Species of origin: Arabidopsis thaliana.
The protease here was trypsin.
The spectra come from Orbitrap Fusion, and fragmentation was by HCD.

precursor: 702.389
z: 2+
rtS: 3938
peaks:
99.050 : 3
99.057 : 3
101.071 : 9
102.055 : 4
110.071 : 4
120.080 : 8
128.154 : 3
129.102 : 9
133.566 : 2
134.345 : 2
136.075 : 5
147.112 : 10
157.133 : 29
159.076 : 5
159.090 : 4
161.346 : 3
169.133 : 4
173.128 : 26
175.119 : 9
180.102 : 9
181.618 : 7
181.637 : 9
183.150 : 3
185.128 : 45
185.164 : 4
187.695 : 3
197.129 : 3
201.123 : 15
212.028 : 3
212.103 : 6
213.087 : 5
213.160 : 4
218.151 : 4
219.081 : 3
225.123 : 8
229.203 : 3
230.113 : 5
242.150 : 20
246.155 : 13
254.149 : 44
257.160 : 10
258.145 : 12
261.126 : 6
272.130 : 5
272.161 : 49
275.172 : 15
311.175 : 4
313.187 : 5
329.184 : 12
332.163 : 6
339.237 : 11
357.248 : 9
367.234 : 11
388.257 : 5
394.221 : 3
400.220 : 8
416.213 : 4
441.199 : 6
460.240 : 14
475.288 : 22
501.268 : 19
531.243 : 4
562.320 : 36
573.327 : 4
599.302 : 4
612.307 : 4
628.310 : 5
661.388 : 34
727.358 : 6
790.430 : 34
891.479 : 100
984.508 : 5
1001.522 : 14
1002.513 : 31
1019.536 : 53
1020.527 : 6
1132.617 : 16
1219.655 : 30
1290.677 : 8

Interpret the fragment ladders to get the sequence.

With m/z 702.389 and charge 2+, the precursor has a neutral mass of 1402.763 Da.

y ions in order from the C-terminus, measured from water plus a proton (19.018):
y1 147.112: +128.094 = K
y2 275.172: +128.060 = Q
y3 388.257: +113.085 = L/I
y4 475.288: +87.031 = S
y5 562.320: +87.032 = S
y6 661.388: +99.068 = V
y7 790.430: +129.042 = E
y8 891.479: +101.049 = T
y9 1019.536: +128.057 = Q
y10 1132.617: +113.081 = L/I
y11 1219.655: +87.038 = S
Last y ion to whole peptide (MH+): 184.12 = possibly A + L/I (order not shown)

b series, read from the N-terminus, beginning at a proton (1.007):
b2 185.128: +184.121 = possibly A + L/I (order not shown)
b3 272.161: +87.033 = S

That gives (184.121 Da)SLQTEVSSLQK; these steps do not settle the rest. Leu and Ile weigh the same, so both are written L.

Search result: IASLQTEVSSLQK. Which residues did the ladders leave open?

184.121 = IA (calculated 184.121)
Whole peptide: calculated 1402.767 Da, measured 1402.763.

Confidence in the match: high
Annotated peaks: 147.112 (y1), 275.172 (y2), 388.257 (y3), 475.288 (y4), 562.320 (y5), 661.388 (y6), 790.430 (y7), 891.479 (y8), 1019.536 (y9), 1132.617 (y10), 1219.655 (y11), 185.128 (b2), 272.161 (b3), 129.102 (y1-H2O), 257.160 (y2-H2O), 258.145 (y2-NH3), 1001.522 (y9-H2O), 1002.513 (y9-NH3), 501.268 (y9-H2O++), 254.149 (b3-H2O), 367.234 (b4-H2O), 157.133 (a2), 159.076 (internal-AS), 173.128 (internal-SL-CO), 201.123 (internal-SL), 212.103 (internal-QT-H2O), 230.113 (internal-QT), 242.150 (internal-LQ), 329.184 (internal-SLQ), 400.220 (internal-ASLQ), 416.213 (internal-SSLQ), 101.071 (Q immonium), 102.055 (E immonium)